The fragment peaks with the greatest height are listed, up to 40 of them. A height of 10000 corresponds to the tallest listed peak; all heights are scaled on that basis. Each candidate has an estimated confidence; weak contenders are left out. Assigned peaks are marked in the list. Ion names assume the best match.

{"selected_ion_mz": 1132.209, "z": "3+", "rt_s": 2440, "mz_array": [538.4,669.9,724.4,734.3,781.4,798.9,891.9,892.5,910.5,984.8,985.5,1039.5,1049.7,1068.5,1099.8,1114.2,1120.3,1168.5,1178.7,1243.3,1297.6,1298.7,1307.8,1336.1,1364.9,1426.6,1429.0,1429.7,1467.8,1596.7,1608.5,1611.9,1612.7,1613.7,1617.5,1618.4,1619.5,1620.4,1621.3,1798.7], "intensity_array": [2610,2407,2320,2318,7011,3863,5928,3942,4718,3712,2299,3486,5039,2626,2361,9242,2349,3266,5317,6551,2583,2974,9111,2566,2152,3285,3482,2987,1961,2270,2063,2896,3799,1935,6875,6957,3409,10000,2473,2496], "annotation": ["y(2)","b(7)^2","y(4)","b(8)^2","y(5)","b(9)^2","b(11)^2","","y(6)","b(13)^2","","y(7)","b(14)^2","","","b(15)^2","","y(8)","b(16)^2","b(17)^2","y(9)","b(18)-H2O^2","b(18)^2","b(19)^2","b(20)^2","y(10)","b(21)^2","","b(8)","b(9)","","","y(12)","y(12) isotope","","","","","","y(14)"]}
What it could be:
  [+304.2071]-K[+304.2071]AEQGSEEEGEGEEEEEEGGESK[+304.2071] (prob. 99%)
Mods: a TMTpro tag on the N-terminus, a TMTpro tag on K1 and a TMTpro tag on K23 | Share of listed intensity explained: 67% | Bond coverage: 13 of 22 | Source protein: ATP-binding cassette sub-family F member 1 (ABCF1, Q8NE71) | Protein's organism: Homo sapiens | Precursor neutral mass: 3393.605 Da | Order not fixed by the main ion series: K1-E7, G10-E11, G12-E13, S22-K23

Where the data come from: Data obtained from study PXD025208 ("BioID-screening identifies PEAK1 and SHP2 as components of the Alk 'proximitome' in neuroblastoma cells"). Material from Homo sapiens was analysed. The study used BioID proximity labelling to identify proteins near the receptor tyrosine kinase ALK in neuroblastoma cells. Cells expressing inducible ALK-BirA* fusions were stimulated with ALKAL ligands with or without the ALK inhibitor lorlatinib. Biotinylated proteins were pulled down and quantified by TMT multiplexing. Recorded for this sample: strain: neuroblastoma cell line expressing inducible ALK-BirA*; material: cells; extract: streptavidin pull-down of biotinylated proteins. The proteins were cleaved with trypsin. Mass spectrometer Orbitrap Fusion Lumos, fragmentation CID. The fragment scans are low resolution (about ±0.5 m/z).